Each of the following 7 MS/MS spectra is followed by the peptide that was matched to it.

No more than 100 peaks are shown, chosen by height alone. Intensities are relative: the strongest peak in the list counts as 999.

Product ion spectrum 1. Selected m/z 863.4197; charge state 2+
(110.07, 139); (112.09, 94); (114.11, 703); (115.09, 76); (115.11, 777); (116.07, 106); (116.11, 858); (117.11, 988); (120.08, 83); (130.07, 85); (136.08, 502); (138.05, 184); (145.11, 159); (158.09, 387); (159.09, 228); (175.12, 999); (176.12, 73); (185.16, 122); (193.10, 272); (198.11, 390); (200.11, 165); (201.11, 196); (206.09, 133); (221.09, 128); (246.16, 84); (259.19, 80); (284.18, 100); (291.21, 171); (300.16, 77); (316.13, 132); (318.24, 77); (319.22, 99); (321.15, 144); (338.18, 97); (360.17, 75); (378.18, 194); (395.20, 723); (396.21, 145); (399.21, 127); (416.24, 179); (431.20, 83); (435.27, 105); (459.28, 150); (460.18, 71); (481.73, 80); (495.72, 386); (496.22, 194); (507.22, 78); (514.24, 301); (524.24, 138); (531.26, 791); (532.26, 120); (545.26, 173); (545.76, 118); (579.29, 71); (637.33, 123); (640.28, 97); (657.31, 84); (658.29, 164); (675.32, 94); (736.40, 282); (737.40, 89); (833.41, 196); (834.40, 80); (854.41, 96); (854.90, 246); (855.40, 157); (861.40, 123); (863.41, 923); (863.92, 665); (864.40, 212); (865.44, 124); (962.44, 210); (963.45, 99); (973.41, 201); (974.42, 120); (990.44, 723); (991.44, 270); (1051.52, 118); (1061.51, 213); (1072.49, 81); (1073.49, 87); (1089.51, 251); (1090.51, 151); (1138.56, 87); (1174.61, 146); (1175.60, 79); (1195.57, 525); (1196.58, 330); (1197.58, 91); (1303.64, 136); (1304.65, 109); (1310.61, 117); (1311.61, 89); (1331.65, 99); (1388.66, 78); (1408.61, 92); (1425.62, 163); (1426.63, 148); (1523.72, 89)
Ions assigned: y1 = 175.12 | y2 = 338.18 | y3 = 395.20 | y4 = 524.24 | y5 = 637.33 | y6 = 736.40 | y7 = 865.44 | y8 = 1051.52 | y9 = 1138.56 | y10 = 1195.57 | y11 = 1310.61 | y12 = 1425.62 | b2 = 416.24 | b3 = 531.26 | b5 = 675.32 | b6 = 861.40 | b6 2+ = 431.20 | b7 = 990.44 | b7 2+ = 495.72 | b8 = 1089.51 | b8 2+ = 545.26 | b10 = 1331.65 | b11 = 1388.66 | y1-NH3 = 158.09 | y2-NH3 = 321.15 | y3-NH3 = 378.18 | y4-NH3 = 507.22 | y12-NH3 = 1408.61 | b2-NH3 = 399.21 | b3-NH3 = 514.24 | b5-H2O = 657.31 | b5-NH3 = 658.29 | b7-NH3 = 973.41 | b8-NH3 = 1072.49 | a6 = 833.41 | a7 = 962.44 | a8 = 1061.51 | a10 = 1303.64 | precursor-H2O 2+ = 854.41 | precursor-NH3 2+ = 854.90 | precursor 2+ = 863.41 | int GY-CO = 193.10 | int GY = 221.09 | int IEG = 300.16 | int WE = 316.13 | int GSWE = 460.18 | immonium R-NH3 = 112.09 | immonium Y = 136.08 | immonium W = 159.09 | cleaved tag = 145.11 | reporter ion = 114.11 | reporter ion = 115.11 | reporter ion = 116.11 | reporter ion = 117.11 | y1 isotope = 176.12 | y3 isotope = 396.21 | b7 2+ isotope = 496.22 | b3 isotope = 532.26 | b8 2+ isotope = 545.76 | y6 isotope = 737.40 | a6 isotope = 834.40 | precursor-NH3 2+ isotope = 855.40 | precursor 2+ isotope = 863.92 | a7 isotope = 963.45 | b7-NH3 isotope = 974.42 | b7 isotope = 991.44 | b8-NH3 isotope = 1073.49 | b8 isotope = 1090.51 | y10 isotope = 1196.58 | y10 2nd isotope = 1197.58 | a10 isotope = 1304.65 | y11 isotope = 1311.61 | y12 isotope = 1426.63
Putative IDs:
- (itraq4)-RDDGSWEVIEGYR 0.99
Molecular formula: C72[13C]3H112N21[15N]O25
Calculated mass: 1724.8240 Da
Share of listed intensity explained: 84%
Bonds covered: 12 of 12
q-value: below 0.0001
Protein: Glutamate dehydrogenase 1, mitochondrial (Glud1, P26443)
Organism: Mus musculus

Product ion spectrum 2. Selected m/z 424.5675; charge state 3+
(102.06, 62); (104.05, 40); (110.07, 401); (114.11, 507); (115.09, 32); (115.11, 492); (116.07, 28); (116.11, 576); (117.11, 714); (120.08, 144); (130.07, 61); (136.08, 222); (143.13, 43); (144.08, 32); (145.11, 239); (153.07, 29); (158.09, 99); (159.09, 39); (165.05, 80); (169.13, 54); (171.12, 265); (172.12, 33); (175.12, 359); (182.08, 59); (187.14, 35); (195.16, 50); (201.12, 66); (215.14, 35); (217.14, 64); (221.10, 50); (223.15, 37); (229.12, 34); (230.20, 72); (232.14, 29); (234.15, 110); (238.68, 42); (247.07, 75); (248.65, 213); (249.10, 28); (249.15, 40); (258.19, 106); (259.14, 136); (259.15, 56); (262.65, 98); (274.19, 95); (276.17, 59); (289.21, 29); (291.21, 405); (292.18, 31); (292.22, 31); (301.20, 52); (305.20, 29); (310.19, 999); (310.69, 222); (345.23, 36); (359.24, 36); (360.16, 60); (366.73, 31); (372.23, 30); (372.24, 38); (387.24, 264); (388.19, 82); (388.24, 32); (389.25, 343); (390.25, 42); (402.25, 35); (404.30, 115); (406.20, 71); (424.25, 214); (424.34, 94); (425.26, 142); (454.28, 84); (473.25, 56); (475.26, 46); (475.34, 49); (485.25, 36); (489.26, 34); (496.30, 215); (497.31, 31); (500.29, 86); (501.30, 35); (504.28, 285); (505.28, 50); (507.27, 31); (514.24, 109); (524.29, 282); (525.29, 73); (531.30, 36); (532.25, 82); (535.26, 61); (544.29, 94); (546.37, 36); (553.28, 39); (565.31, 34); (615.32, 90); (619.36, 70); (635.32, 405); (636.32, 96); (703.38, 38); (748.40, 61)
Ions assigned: y1 = 175.12 | y2 = 276.17 | y3 = 389.25 | y4 = 504.28 | y5 = 635.32 | y6 = 748.40 | b1 = 258.19 | b2 = 387.24 | b3 = 524.29 | b3 2+ = 262.65 | y1-NH3 = 158.09 | y2-NH3 = 259.14 | y3-NH3 = 372.23 | b4-H2O = 619.36 | b4-H2O 2+ = 310.19 | a1 = 230.20 | a2 = 359.24 | a3 = 496.30 | int LT-CO = 187.14 | int DL-CO = 201.12 | int LT = 215.14 | int DL = 229.12 | int MD = 247.07 | int IMD = 360.16 | immonium E = 102.06 | immonium M = 104.05 | immonium H = 110.07 | cleaved tag = 145.11 | reporter ion = 114.11 | reporter ion = 115.11 | reporter ion = 116.11 | reporter ion = 117.11 | b4-H2O 2+ isotope = 310.69 | b2 isotope = 388.24 | a3 isotope = 497.31 | y4 isotope = 505.28 | y5 isotope = 636.32
Putative IDs:
- (itraq4)-LEHIMDLTR 0.99
Molecular formula: C52[13C]3H94N15[15N]O16S
Calculated mass: 1270.6825 Da
Share of listed intensity explained: 63%
Bonds covered: 8 of 8
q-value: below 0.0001
Protein: Cytoplasmic dynein 1 heavy chain 1 (Dync1h1, Q9JHU4)
Organism: Mus musculus

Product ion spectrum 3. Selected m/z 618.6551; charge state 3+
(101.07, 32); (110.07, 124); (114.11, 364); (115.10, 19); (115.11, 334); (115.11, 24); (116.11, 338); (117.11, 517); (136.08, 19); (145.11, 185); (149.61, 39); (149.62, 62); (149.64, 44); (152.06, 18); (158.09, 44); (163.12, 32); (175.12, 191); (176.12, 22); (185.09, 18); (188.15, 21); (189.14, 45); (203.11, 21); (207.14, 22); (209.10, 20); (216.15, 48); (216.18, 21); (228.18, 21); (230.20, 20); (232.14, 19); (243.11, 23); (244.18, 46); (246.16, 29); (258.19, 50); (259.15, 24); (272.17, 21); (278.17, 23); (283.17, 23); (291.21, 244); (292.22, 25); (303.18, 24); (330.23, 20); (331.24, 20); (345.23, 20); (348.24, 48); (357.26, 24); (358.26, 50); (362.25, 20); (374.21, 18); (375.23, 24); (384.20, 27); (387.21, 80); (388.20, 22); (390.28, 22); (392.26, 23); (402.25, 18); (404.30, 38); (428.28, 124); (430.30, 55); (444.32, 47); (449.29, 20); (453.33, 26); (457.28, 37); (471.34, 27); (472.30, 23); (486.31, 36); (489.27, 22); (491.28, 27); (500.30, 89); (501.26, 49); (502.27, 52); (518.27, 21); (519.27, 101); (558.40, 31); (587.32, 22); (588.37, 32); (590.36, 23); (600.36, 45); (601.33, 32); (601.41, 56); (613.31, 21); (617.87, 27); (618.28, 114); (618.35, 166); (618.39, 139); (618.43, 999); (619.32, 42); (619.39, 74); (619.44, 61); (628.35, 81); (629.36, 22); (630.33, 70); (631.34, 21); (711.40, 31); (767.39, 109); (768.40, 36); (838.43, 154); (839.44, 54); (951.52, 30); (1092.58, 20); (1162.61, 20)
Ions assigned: y1 = 175.12 | y2 = 246.16 | y3 = 374.21 | y4 = 502.27 | y5 = 630.33 | y6 = 767.39 | y6 2+ = 384.20 | y7 = 838.43 | y8 = 951.52 | b1 = 259.15 | b2 = 387.21 | b3 = 500.30 | b4 = 628.35 | y1-NH3 = 158.09 | y5-NH3 = 613.31 | y10-CH4SO = 1162.61 | a3 = 472.30 | a4 = 600.36 | immonium Q = 101.07 | immonium H = 110.07 | cleaved tag = 145.11 | reporter ion = 114.11 | reporter ion = 115.10 | reporter ion = 115.11 | reporter ion = 115.11 | reporter ion = 116.11 | reporter ion = 117.11 | y1 isotope = 176.12 | b4 isotope = 629.36 | y5 isotope = 631.34 | y6 isotope = 768.40
Putative IDs:
- (itraq4)-NQLQM(ox)QIAHQQQAR 0.99
Molecular formula: C73[13C]3H128N27[15N]O24S
Calculated mass: 1852.9448 Da
Share of listed intensity explained: 45%
Bonds covered: 12 of 13
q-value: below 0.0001
Protein: Cilia- and flagella-associated protein 53 (Cfap53, Q9D439)
Organism: Mus musculus

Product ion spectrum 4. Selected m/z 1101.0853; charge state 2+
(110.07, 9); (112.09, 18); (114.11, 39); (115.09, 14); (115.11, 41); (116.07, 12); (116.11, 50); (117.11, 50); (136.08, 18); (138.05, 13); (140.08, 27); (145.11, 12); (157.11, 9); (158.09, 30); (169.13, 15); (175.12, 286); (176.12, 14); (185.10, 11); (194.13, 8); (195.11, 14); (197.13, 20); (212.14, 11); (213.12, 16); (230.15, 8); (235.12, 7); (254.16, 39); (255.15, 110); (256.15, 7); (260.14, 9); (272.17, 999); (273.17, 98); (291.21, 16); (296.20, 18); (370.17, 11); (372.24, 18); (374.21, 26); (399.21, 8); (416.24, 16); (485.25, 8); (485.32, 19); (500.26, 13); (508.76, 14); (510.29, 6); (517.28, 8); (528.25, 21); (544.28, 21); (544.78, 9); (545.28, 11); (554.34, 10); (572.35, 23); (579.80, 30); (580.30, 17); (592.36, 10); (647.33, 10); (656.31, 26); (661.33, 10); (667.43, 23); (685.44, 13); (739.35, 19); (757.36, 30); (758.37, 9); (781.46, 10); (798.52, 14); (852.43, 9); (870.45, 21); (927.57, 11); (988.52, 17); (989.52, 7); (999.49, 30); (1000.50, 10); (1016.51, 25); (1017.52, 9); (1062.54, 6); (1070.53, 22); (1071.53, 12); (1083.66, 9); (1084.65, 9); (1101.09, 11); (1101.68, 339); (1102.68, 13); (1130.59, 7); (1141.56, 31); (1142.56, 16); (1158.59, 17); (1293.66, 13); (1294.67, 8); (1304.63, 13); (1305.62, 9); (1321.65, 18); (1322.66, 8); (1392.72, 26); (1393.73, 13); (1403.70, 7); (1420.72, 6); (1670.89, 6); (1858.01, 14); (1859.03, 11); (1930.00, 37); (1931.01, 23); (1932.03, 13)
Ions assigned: y1 = 175.12 | y2 = 272.17 | y7 = 781.46 | b1 = 260.14 | b2 = 416.24 | b7 = 1016.51 | b9 = 1158.59 | b9 2+ = 579.80 | b10 = 1321.65 | b10 2+ = 661.33 | b11 = 1420.72 | b16 = 1930.00 | y1-H2O = 157.11 | y1-NH3 = 158.09 | y2-H2O = 254.16 | y2-NH3 = 255.15 | y3-NH3 = 370.17 | b2-NH3 = 399.21 | b3-NH3 = 528.25 | b4-NH3 = 656.31 | b5-NH3 = 757.36 | b6-NH3 = 870.45 | b7-NH3 = 999.49 | b8-NH3 = 1070.53 | b9-NH3 = 1141.56 | b10-NH3 = 1304.63 | b11-NH3 = 1403.70 | a3 = 517.28 | a7 = 988.52 | a9 = 1130.59 | a10 = 1293.66 | a11 = 1392.72 | precursor 2+ = 1101.09 | int VP-CO = 169.13 | int VP = 197.13 | int VPV = 296.20 | int PVVVD = 510.29 | immonium R-NH3 = 112.09 | immonium Y = 136.08 | cleaved tag = 145.11 | reporter ion = 114.11 | reporter ion = 115.11 | reporter ion = 116.11 | reporter ion = 117.11 | y1 isotope = 176.12 | y2-NH3 isotope = 256.15 | y2 isotope = 273.17 | b9 2+ isotope = 580.30 | b5-NH3 isotope = 758.37 | a7 isotope = 989.52 | b7-NH3 isotope = 1000.50 | b7 isotope = 1017.52 | b8-NH3 isotope = 1071.53 | b9-NH3 isotope = 1142.56 | a10 isotope = 1294.67 | b10-NH3 isotope = 1305.62 | b10 isotope = 1322.66 | a11 isotope = 1393.73 | b16 isotope = 1931.01
Putative IDs:
- (itraq4)-DREQTLEAAYVPVVVDPR 0.90
Molecular formula: C94[13C]3H157N26[15N]O31
Calculated mass: 2200.1610 Da
Share of listed intensity explained: 74%
Bonds covered: 8 of 17
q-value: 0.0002

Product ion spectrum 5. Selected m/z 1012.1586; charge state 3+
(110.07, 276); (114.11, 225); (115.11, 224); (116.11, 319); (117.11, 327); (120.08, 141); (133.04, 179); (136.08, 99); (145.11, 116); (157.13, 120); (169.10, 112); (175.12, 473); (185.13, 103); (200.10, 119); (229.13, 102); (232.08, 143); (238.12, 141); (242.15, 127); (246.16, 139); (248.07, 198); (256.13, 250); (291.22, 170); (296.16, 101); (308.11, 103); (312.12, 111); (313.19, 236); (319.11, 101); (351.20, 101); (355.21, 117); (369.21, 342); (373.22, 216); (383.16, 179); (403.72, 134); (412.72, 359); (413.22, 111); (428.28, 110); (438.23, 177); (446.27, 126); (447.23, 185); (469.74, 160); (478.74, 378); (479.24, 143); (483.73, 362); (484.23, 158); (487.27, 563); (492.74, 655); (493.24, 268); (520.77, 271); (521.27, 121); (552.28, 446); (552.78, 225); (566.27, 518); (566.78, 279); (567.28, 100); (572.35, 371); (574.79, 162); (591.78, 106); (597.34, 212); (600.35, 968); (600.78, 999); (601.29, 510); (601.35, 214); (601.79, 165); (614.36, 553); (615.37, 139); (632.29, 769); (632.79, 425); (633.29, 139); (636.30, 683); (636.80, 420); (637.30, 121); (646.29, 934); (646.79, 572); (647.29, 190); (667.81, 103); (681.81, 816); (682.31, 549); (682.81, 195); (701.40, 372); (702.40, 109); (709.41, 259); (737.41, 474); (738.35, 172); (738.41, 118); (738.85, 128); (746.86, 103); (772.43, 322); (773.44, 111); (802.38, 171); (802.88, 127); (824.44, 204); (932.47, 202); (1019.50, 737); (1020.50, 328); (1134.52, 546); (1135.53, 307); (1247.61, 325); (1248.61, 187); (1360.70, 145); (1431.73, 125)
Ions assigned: y1 = 175.12 | y2 = 246.16 | y4 = 446.27 | y6 = 614.36 | y7 = 701.40 | y7 2+ = 351.20 | y8 = 772.43 | y9 = 932.47 | y10 = 1019.50 | y11 = 1134.52 | y12 = 1247.61 | y13 = 1360.70 | y14 = 1431.73 | b2 = 373.22 | b3 = 487.27 | b4 = 600.35 | b5 = 737.41 | b5 2+ = 369.21 | b6 = 824.44 | b6 2+ = 412.72 | b7 2+ = 492.74 | b8 2+ = 566.27 | b9 2+ = 646.29 | b10 2+ = 681.81 | b11 2+ = 738.35 | b12 2+ = 802.38 | y2-NH3 = 229.13 | y6-NH3 = 597.34 | b2-H2O = 355.21 | b6-H2O 2+ = 403.72 | b7-H2O 2+ = 483.73 | a4 = 572.35 | a5 = 709.41 | int AL-CO = 157.13 | int PA = 169.10 | int AL = 185.13 | int QA = 200.10 | int C(cam)A = 232.08 | int ASP-H2O = 238.12 | int LQ = 242.15 | int SC(cam) = 248.07 | int ASP = 256.13 | int C(cam)F = 308.11 | int ALQ = 313.19 | int SC(cam)A = 319.11 | immonium H = 110.07 | immonium F = 120.08 | immonium C(cam) = 133.04 | cleaved tag = 145.11 | reporter ion = 114.11 | reporter ion = 115.11 | reporter ion = 116.11 | reporter ion = 117.11 | b6 2+ isotope = 413.22 | b7-H2O 2+ isotope = 484.23 | b7 2+ isotope = 493.24 | b8 2+ isotope = 566.78 | b8 2+ 2nd isotope = 567.28 | b4 isotope = 601.35 | y6 isotope = 615.37 | b9 2+ isotope = 646.79 | b9 2+ 2nd isotope = 647.29 | b10 2+ isotope = 682.31 | b10 2+ 2nd isotope = 682.81 | y7 isotope = 702.40 | b5 isotope = 738.41 | b11 2+ isotope = 738.85 | y8 isotope = 773.44 | b12 2+ isotope = 802.88 | y10 isotope = 1020.50 | y11 isotope = 1135.53 | y12 isotope = 1248.61
Putative IDs:
- (itraq4)-LDNLHSC(cam)FC(cam)ALQALIDSC(cam)ASPASLAR 0.99
Molecular formula: C125[13C]3H208N37[15N]O41S3
Calculated mass: 3033.4592 Da
Share of listed intensity explained: 72%
Bonds covered: 22 of 25
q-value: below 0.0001

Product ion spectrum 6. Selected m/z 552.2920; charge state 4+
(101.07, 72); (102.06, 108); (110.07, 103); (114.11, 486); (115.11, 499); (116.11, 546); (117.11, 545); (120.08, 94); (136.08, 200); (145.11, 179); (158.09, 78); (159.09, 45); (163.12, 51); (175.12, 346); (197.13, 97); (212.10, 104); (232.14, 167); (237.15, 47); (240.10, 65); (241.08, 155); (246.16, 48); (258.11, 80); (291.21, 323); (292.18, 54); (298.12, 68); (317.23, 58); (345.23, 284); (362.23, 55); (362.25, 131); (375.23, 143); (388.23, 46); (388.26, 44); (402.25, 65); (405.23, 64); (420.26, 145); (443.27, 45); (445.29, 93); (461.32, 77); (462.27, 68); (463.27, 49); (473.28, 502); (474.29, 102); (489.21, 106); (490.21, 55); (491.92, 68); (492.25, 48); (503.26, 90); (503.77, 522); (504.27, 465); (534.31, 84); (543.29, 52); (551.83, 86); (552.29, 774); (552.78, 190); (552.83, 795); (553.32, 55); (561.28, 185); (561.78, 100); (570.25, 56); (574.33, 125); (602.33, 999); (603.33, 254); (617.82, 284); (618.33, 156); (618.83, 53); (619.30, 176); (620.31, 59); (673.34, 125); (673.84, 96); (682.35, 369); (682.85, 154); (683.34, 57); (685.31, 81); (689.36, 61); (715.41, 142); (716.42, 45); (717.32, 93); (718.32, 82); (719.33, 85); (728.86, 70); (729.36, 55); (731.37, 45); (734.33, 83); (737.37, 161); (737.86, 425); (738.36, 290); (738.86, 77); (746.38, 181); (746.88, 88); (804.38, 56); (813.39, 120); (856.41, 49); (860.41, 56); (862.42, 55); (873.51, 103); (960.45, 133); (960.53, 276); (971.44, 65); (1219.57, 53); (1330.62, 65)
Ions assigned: y1 = 175.12 | y3 = 375.23 | y5 = 619.30 | y6 = 734.33 | y7 2+ = 503.77 | y8 2+ = 561.28 | y9 2+ = 617.82 | y10 2+ = 682.35 | y11 2+ = 746.38 | b1 = 232.14 | b2 = 345.23 | b3 = 473.28 | b4 = 602.33 | b5 = 715.41 | y1-NH3 = 158.09 | y10-H2O 2+ = 673.34 | y11-H2O 2+ = 737.37 | y11-NH3 2+ = 737.86 | a2 = 317.23 | a3 = 445.29 | a4 = 574.33 | precursor 4+ = 552.29 | int QE-H2O = 240.10 | int QE = 258.11 | int DK(itraq4) = 388.23 | int DK(itraq4)D = 503.26 | immonium Q = 101.07 | immonium E = 102.06 | cleaved tag = 145.11 | reporter ion = 114.11 | reporter ion = 115.11 | reporter ion = 116.11 | reporter ion = 117.11 | b3 isotope = 474.29 | y7 2+ isotope = 504.27 | y8 2+ isotope = 561.78 | b4 isotope = 603.33 | y9 2+ isotope = 618.33 | y9 2+ 2nd isotope = 618.83 | y5 isotope = 620.31 | y10-H2O 2+ isotope = 673.84 | y10 2+ isotope = 682.85 | y10 2+ 2nd isotope = 683.34 | b5 isotope = 716.42 | y11-NH3 2+ isotope = 738.36 | y11-NH3 2+ 2nd isotope = 738.86 | y11 2+ isotope = 746.88
Putative IDs:
- (itraq4)-SIQEIQELDK(itraq4)DDESLR 0.99
Molecular formula: C87[13C]6H156N24[15N]2O35
Calculated mass: 2205.1368 Da
Share of listed intensity explained: 67%
Bonds covered: 13 of 15
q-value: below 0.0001
Protein: Rho GDP-dissociation inhibitor 1 (Arhgdia, Q99PT1)
Organism: Mus musculus

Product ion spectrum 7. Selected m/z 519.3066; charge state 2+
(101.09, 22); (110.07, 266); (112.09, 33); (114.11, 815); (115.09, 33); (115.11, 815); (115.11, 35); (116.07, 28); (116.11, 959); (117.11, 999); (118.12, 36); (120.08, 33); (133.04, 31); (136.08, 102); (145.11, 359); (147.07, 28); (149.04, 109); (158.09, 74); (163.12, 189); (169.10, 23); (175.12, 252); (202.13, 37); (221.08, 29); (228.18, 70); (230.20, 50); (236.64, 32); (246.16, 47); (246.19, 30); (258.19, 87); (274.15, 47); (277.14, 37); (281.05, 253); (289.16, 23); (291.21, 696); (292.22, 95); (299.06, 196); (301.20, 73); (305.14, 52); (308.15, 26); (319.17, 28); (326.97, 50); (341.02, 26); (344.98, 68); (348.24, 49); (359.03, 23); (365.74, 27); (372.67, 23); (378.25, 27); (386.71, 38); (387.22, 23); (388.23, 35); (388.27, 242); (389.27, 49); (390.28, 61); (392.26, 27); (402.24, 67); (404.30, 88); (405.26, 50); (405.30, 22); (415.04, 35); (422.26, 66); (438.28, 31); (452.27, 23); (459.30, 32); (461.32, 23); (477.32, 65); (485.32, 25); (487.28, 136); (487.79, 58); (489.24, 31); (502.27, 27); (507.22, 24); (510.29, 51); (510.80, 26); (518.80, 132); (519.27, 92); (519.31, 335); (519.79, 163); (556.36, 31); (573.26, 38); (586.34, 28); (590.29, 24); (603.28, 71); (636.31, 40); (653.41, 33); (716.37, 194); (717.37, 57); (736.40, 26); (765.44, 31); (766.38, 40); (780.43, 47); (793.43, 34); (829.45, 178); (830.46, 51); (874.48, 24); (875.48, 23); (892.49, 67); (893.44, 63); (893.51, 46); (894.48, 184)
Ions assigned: y1 = 291.21 | y2 = 390.28 | y3 = 477.32 | b1 = 258.19 | y3-H2O = 459.30 | a1 = 230.20 | precursor 2+ = 519.31 | cleaved tag = 145.11 | reporter ion = 114.11 | reporter ion = 115.11 | reporter ion = 115.11 | reporter ion = 116.11 | reporter ion = 117.11 | reporter ion isotope = 118.12 | y1 isotope = 292.22
Putative IDs:
- (itraq4)-LTSDSVK(itraq4) 0.95
Molecular formula: C39[13C]6H80N10[15N]2O15
Calculated mass: 1036.6008 Da
Share of listed intensity explained: 50%
Bonds covered: 4 of 6
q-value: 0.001

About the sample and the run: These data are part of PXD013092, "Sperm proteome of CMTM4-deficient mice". Derived from Mus musculus. Sample details: material: sperm; itraq mix: Cmtm4 knockout and wild type. The enzyme used for digestion was trypsin. Source instrument: Q Exactive.